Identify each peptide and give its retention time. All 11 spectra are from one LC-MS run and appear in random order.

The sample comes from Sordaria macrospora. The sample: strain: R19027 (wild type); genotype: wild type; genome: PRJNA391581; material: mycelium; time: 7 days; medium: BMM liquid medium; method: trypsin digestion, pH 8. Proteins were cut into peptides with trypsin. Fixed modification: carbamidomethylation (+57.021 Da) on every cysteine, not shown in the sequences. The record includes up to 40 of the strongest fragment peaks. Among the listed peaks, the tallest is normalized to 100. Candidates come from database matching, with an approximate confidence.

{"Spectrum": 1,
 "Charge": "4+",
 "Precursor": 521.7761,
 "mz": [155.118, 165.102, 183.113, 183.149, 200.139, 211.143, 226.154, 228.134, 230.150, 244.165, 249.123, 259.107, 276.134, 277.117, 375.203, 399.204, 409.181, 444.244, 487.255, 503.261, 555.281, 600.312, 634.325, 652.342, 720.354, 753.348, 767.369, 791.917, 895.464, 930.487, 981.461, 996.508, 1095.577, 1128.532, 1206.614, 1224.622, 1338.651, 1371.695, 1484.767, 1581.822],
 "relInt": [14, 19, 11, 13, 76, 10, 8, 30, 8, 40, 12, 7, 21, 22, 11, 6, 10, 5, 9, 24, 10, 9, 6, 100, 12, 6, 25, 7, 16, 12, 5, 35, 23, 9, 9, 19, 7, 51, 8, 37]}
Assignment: NIFQPLFEVTKDPSSHPK
How sure: 0.99
Peaks accounted for:
ion	m/z
y6	652.342
a2	200.139
y12	1371.695
y2	244.165
y14	1581.822
y9	996.508
b2	228.134
y7	767.369
b4	503.261
y10	1095.577
internal FE	277.117
internal FQ	276.134
y11	1224.622
y8	895.464
internal PL-CO	183.149
internal FE-CO	249.123
b3	375.203
internal PL	211.143
internal PSSH	409.181
b5	600.312
y11-H2O	1206.614
internal PLFE	487.255
y2-H2O	226.154
y13	1484.767
internal TK	230.150
internal FE-H2O	259.107
y6-H2O	634.325
internal VTKD	444.244
RT: 55.7 min

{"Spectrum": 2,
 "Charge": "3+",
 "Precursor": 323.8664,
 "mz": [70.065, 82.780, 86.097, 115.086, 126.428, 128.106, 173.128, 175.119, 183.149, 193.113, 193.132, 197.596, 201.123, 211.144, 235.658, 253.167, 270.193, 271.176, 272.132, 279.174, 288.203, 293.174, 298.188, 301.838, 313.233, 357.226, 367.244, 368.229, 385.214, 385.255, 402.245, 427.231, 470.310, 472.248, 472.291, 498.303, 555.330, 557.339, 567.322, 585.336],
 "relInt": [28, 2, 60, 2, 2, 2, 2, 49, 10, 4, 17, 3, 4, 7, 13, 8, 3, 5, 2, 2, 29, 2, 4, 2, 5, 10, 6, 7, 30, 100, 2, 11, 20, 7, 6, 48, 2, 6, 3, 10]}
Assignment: IRDLSPLR
How sure: 0.99
Peaks accounted for:
ion	m/z
y3	385.255
imm. L/I	86.097
y1	175.119
b4	498.303
y2	288.203
imm. P	70.065
a4	470.310
y3 2+	193.132
a3	357.226
b5	585.336
internal PL-CO	183.149
b2-NH3	253.167
y3-NH3	368.229
internal PL	211.144
a5	557.339
y3-H2O	367.244
y4	472.291
y2-NH3	271.176
internal LS	201.123
b3 2+	193.113
b5-H2O	567.322
b2	270.193
internal LS-CO	173.128
b5 2+	293.174
RT: 20.7 min

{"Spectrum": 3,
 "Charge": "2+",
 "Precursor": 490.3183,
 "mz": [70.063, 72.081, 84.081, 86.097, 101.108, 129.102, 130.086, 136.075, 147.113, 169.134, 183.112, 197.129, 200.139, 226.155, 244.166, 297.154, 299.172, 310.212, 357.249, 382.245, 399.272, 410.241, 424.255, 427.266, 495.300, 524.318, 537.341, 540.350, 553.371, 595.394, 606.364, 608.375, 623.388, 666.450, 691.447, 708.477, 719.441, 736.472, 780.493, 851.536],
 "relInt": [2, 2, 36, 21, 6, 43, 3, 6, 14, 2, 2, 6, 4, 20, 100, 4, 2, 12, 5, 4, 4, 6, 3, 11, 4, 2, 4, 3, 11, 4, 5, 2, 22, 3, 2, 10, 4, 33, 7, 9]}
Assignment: KANLPVIPK
How sure: 0.99
Peaks accounted for:
ion	m/z
y2	244.166
y1-H2O	129.102
imm. K-NH3	84.081
b7	736.472
b6	623.388
imm. L/I	86.097
y2-H2O	226.155
y1	147.113
internal LPV	310.212
b4	427.266
y5	553.371
a7	708.477
y8	851.536
y7	780.493
a1	101.108
b4-NH3	410.241
internal PV	197.129
b6-NH3	606.364
y3	357.249
b2	200.139
a4	399.272
b7-NH3	719.441
b3-NH3	297.154
a6	595.394
y1-NH3	130.086
internal NLPV	424.255
y6	666.450
b5	524.318
imm. V	72.081
internal ANL	299.172
b2-NH3	183.112
internal PV-CO	169.134
RT: 22.7 min

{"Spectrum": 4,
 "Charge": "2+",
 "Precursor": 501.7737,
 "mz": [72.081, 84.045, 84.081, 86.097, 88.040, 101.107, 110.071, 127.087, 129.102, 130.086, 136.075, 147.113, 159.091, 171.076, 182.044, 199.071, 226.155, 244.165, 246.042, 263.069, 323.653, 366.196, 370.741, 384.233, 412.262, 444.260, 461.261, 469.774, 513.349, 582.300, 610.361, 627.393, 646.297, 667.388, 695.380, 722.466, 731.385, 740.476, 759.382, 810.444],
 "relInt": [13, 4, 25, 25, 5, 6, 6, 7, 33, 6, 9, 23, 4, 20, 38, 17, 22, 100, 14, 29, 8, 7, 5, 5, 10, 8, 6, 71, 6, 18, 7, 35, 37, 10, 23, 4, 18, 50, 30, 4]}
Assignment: DM(ox)LNRIPK
How sure: 0.99
Peaks accounted for:
ion	m/z
y2	244.165
p-CH4SO 2+	469.774
y6	740.476
b5	646.297
y5	627.393
y1-H2O	129.102
b6	759.382
b2	263.069
imm. L/I	86.097
imm. K-NH3	84.081
b6-CH4SO	695.380
y1	147.113
y2-H2O	226.155
a6	731.385
b5-CH4SO	582.300
b2-CH4SO	199.071
y7-CH4SO 2+	412.262
y7 2+	444.260
b5 2+	323.653
y5-NH3	610.361
y1-NH3	130.086
y4	513.349
imm. K	101.107
a1	88.040
internal LNR	384.233
y6 2+	370.741
RT: 13.6 min

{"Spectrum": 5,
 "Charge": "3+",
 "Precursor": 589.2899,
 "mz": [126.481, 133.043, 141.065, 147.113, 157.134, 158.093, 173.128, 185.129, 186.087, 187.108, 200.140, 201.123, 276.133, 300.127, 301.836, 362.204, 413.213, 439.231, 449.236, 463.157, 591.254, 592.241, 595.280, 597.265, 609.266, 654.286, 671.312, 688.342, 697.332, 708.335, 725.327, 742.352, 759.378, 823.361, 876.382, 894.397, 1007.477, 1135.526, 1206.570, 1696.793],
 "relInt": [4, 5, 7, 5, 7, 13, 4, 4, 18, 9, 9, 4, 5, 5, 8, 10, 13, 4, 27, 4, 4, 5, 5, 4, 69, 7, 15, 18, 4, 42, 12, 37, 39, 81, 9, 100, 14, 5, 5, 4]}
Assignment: NANIFAGAIADVCSNTK
How sure: 0.99
Peaks accounted for:
ion	m/z
y8	894.397
y7	823.361
y5	609.266
y6	708.335
b8	759.378
b8-NH3	742.352
y4	449.236
b2	186.087
b7	688.342
b7-NH3	671.312
y9	1007.477
b4	413.213
a2	158.093
y3	362.204
y8-H2O	876.382
internal AI-CO	157.134
y11	1135.526
y1	147.113
y5-NH3	592.241
b3	300.127
internal FAG	276.133
y12-NH3 2+	595.280
y12	1206.570
imm. C(cam)	133.043
y5-H2O	591.254
internal CSNT	463.157
internal AI	185.129
RT: 62.9 min

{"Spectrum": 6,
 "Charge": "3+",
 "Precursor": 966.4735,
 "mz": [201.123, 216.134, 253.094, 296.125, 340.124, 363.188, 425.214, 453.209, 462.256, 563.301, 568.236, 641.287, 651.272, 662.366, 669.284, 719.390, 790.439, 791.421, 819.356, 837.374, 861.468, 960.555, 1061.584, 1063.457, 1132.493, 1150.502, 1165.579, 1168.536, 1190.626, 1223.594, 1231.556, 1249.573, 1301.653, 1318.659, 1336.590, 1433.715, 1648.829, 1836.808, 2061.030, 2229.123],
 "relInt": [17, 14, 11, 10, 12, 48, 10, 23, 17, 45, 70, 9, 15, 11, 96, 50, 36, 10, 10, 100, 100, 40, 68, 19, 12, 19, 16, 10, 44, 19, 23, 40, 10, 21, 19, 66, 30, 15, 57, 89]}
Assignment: DLSHDTPAPESVSKDQETVAAGVTVSEK
How sure: 0.99
Peaks accounted for:
ion	m/z
y9	861.468
b8	837.374
b6	669.284
y22	2229.123
b5	568.236
y11	1061.584
y14	1433.715
y20	2061.030
y7	719.390
y3	363.188
y5	563.301
y12	1190.626
b12	1249.573
y8	790.439
y16	1648.829
b12-H2O	1231.556
b4	453.209
b13	1336.590
b10	1063.457
b11	1150.502
a2	201.123
y4	462.256
y23 2+	1165.579
b17	1836.808
b6-H2O	651.272
internal SK	216.134
b11-H2O	1132.493
internal SHD	340.124
y6	662.366
internal HD	253.094
a4	425.214
y13-NH3	1301.653
b8-H2O	819.356
a6	641.287
RT: 41.8 min

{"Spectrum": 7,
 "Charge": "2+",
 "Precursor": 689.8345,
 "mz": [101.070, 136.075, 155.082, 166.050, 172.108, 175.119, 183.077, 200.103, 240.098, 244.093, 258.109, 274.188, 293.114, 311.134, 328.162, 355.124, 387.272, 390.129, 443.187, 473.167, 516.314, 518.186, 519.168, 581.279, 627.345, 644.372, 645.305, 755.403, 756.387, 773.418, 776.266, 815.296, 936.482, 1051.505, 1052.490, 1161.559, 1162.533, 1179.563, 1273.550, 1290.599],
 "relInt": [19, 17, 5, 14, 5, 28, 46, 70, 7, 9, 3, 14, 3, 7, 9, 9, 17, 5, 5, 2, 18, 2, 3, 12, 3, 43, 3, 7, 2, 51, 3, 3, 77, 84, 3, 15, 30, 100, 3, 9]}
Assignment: AQQDYEQELVR
How sure: 0.99
Peaks accounted for:
ion	m/z
y9	1179.563
y8	1051.505
y7	936.482
b2	200.103
y6	773.418
b2-NH3	183.077
y5	644.372
y9-NH3	1162.533
y1	175.119
imm. Q	101.070
y4	516.314
imm. Y	136.075
y3	387.272
y9-H2O	1161.559
y2	274.188
y9-H2O 2+	581.279
y10-NH3	1290.599
b3	328.162
internal QD	244.093
b3-NH3	311.134
internal EQ-H2O	240.098
y6-H2O	755.403
a2	172.108
b4	443.187
y10-H2O 2+	645.305
y5-NH3	627.345
internal EQ	258.109
internal YE	293.114
y6-NH3	756.387
RT: 31.8 min

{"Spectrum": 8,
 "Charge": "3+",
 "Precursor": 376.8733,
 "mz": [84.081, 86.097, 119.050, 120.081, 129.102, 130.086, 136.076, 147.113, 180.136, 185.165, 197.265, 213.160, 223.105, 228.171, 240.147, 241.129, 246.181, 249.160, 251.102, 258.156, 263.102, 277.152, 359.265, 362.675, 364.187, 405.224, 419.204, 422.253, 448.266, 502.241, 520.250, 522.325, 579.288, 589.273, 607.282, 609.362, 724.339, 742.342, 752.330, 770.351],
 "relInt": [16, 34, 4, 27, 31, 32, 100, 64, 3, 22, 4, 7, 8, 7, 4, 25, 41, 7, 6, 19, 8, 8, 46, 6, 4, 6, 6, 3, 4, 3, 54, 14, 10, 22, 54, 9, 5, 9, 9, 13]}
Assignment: TRFDSYLVK
How sure: 0.99
Peaks accounted for:
ion	m/z
imm. Y	136.076
y1	147.113
b5	607.282
b4	520.250
y3	359.265
y2	246.181
imm. L/I	86.097
y1-NH3	130.086
y1-H2O	129.102
imm. F	120.081
b2-NH3	241.129
b5-H2O	589.273
internal LV-CO	185.165
b2	258.156
imm. K-NH3	84.081
y4	522.325
b6	770.351
a5	579.288
y5	609.362
b6-H2O	752.330
internal FD	263.102
internal YL	277.152
internal YL-CO	249.160
internal LV	213.160
y2-H2O	228.171
internal SY	251.102
internal RFD	419.204
b3	405.224
internal SYL	364.187
b2-H2O	240.147
b4-H2O	502.241
y3 2+	180.136
RT: 30.8 min

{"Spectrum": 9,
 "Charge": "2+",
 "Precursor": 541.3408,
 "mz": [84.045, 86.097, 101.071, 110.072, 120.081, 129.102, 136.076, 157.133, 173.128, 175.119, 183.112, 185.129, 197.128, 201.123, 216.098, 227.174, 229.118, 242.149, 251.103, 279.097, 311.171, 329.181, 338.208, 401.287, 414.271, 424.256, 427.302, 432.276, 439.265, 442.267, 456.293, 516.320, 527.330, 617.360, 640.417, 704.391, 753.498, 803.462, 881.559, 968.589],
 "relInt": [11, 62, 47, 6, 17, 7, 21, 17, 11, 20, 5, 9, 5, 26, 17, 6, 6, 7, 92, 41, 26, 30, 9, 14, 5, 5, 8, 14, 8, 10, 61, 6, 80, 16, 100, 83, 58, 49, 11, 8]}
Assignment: LSQLLAPALR
How sure: 0.99
Peaks accounted for:
ion	m/z
y6	640.417
y5	527.330
imm. L/I	86.097
y4	456.293
y7	753.498
imm. Q	101.071
b3	329.181
b2	201.123
b3-H2O	311.171
y1	175.119
internal SQ	216.098
internal LA-CO	157.133
imm. Q-NH3	84.045
y8	881.559
a2	173.128
b4	442.267
internal LA	185.129
y9	968.589
y4-NH3	439.265
internal QL	242.149
internal LL	227.174
b2-H2O	183.112
a4	414.271
b4-H2O	424.256
RT: 52.3 min

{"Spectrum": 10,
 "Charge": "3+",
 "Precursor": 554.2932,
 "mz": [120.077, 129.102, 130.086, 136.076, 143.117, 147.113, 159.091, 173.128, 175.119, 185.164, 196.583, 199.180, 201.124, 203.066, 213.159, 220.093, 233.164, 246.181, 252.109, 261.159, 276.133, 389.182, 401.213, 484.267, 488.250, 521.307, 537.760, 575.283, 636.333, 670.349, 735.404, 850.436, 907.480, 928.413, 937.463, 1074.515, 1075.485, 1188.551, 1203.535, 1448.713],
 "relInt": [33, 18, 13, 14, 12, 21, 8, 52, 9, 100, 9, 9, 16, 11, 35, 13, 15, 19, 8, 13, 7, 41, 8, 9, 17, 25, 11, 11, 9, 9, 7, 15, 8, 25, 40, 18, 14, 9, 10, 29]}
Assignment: VLLFNHSDVDFQVK
How sure: 0.99
Peaks accounted for:
ion	m/z
a2	185.164
y8	937.463
b2	213.159
y12	1448.713
y4	521.307
y1	147.113
y2	246.181
y9	1074.515
y1-H2O	129.102
y7	850.436
y1-NH3	130.086
y4 2+	261.159
y9 2+	537.760
internal SD	203.066
y10	1188.551
y5	636.333
internal NH	252.109
internal FQ	276.133
y6	735.404
RT: 57.4 min

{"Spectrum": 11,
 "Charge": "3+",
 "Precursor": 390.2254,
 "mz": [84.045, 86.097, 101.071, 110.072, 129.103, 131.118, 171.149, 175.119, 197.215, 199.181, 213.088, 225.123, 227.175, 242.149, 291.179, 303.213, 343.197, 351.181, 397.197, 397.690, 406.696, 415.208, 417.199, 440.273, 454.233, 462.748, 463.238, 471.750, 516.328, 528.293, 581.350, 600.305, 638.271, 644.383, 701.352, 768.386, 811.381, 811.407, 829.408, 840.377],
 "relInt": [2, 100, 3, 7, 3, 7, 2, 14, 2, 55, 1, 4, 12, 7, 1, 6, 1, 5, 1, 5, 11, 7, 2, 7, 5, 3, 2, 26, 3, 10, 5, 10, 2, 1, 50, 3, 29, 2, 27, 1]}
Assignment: LLIQTCHKR
How sure: 0.99
Peaks accounted for:
ion	m/z
imm. L/I	86.097
a2	199.181
y5	701.352
y6	829.408
y7 2+	471.750
y1	175.119
b2	227.175
y6-NH3 2+	406.696
y8 2+	528.293
y4	600.305
y6 2+	415.208
internal IQ	242.149
y3	440.273
imm. H	110.072
y2	303.213
y5 2+	351.181
y7-H2O 2+	462.748
imm. Q	101.071
imm. Q-NH3	84.045
y6-H2O	811.407
y7-NH3 2+	463.238
internal IQT	343.197
RT: 5.8 min